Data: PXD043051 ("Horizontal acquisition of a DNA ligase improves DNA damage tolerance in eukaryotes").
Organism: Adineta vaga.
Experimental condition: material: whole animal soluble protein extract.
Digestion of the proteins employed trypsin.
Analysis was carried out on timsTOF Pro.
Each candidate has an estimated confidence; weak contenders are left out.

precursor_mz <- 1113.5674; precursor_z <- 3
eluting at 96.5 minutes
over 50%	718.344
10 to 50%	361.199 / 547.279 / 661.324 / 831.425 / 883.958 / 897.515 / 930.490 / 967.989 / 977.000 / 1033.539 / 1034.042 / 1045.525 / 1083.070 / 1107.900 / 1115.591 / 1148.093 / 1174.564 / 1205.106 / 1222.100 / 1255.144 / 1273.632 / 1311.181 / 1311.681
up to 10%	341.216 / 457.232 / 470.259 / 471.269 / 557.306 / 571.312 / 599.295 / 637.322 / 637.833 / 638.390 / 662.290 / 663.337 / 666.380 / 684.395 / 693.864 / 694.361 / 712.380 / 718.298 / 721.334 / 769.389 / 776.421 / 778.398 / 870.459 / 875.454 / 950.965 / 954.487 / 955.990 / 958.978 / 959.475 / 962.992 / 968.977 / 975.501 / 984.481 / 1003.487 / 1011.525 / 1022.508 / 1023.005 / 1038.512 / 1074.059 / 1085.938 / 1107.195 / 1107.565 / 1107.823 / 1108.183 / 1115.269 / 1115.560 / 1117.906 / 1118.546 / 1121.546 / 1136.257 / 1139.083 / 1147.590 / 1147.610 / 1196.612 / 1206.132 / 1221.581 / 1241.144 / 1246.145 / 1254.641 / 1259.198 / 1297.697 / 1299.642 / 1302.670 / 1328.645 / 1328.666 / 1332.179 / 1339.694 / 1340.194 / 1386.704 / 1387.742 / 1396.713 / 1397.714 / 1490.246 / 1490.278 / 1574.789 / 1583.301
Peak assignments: y2 +WR = 361.199, y3 +W = 547.279, y4 +N = 661.324, y5 +G = 718.344, y6 +I = 831.425, y7 +V = 930.490, y8 +D = 1045.525, y9 +E = 1174.564, y10 +V = 1273.632, y10^2 = 637.322, y11 +L = 1386.704, y11^2 = 693.864, y16^2 = 1022.508, y18^2 +SV = 1115.560, y20^2 +PD = 1221.581, y21^2 +R = 1299.642, b3 +LLN = 341.216, b4 +E = 470.259, b5 +T = 571.312, b6 +L = 684.395, b8 +GR = 897.515, b11 +PDS = 1196.612, b13^2 +VQ = 712.380, b14^2 +Q = 776.421, b16^2 +NT = 883.958, b17^2 +W = 977.000, b18^2 +L = 1033.539, b19^2 +V = 1083.070, b20^2 +E = 1147.590, b21^2 +D = 1205.106, b22^2 +V = 1254.641, b23^2 +I = 1311.181, b24^2 +G = 1339.694, b25^2 +N = 1396.713, y7-NH3^2 = 457.232, y12-NH3^2 = 778.398, b6-H2O = 666.380, b16-NH3^2 = 875.454, b17-H2O^2 = 967.989, b19-H2O^2 = 1074.059, b20-NH3^2 = 1139.083, b22-NH3^2 = 1246.145, b23-NH3^2 = 1302.670, prec-H2O^3 = 1107.565, prec-NH3^3 = 1107.900, y11^2 M+1 = 694.361, y16^2 M+1 = 1023.005, b18^2 M+1 = 1034.042, b20^2 M+1 = 1148.093, b23^2 M+1 = 1311.681, b24^2 M+1 = 1340.194
Suggested sequence: LLNETLGRPDSVQQNTWLVEDVIGNWWR
Posterior probability: 99%
PTMs: none
Calculated mass: 3337.6844 Da
Explained intensity: 77%
Cleavages seen: 22 of 27
Observed mass: 3337.680 Da